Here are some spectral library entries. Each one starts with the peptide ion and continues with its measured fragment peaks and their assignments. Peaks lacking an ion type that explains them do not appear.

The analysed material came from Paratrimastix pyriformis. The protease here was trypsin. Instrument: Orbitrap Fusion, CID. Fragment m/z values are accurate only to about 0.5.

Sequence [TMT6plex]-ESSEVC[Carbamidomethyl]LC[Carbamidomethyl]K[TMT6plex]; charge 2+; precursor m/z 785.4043
331.28 200 a1
359.26 387 b1
376.34 307 y1
418.36 60 a2
446.24 213 b2
505.24 63 a3
515.18 35 b3-18
533.26 157 b3
536.29 600 y2
537.32 40 y2+i
634.39 177 a4
644.34 84 b4-18
649.30 405 y3
650.29 31 y3+i
662.25 891 b4
663.35 39 b4+i
733.43 104 a5
761.28 763 b5
762.31 114 b5+i
776.45 970 prec-18^2
792.48 50 y4-17
809.47 999 y4
893.40 98 a6
908.59 834 y5
921.42 431 b6
1006.48 57 a7
1019.55 49 y6-18
1034.52 341 b7
1037.68 279 y6
1124.65 349 y7
1193.54 40 y8-18
1194.55 278 b8
1195.50 64 b8+i
1211.63 803 y8
1212.71 357 y8+i
Chance of being right: 99%

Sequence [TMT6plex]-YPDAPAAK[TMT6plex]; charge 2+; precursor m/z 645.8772
365.27 214 a1
376.32 86 y1
393.34 570 b1
394.34 16 b1+i
447.36 79 y2
449.83 20 y7^2
490.30 12 b2
518.44 47 y3
605.30 927 b3
615.44 327 y4
636.91 57 prec-18^2
676.31 130 b4
686.40 962 y5
801.44 27 y6
844.51 32 b6
898.63 999 y7
915.58 44 b7
Chance of being right: 99%

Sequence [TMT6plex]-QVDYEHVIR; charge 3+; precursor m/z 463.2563
136.13 65 imm. Y
175.18 130 y1
262.79 485 y4^2
288.32 232 y2
318.28 104 y5-18^2
327.29 33 y5^2
358.31 103 b1
387.35 503 y3
388.29 68 y3+i
408.82 918 y6^2
501.38 509 b6^2
524.27 601 y4
525.26 130 y4+i
550.91 179 b7^2
572.29 999 b3
573.41 145 b3+i
607.54 68 b8^2
653.36 141 y5
735.30 225 b4
736.39 34 b4+i
816.46 38 y6
864.43 281 b5
865.56 63 b5+i
Chance of being right: 99%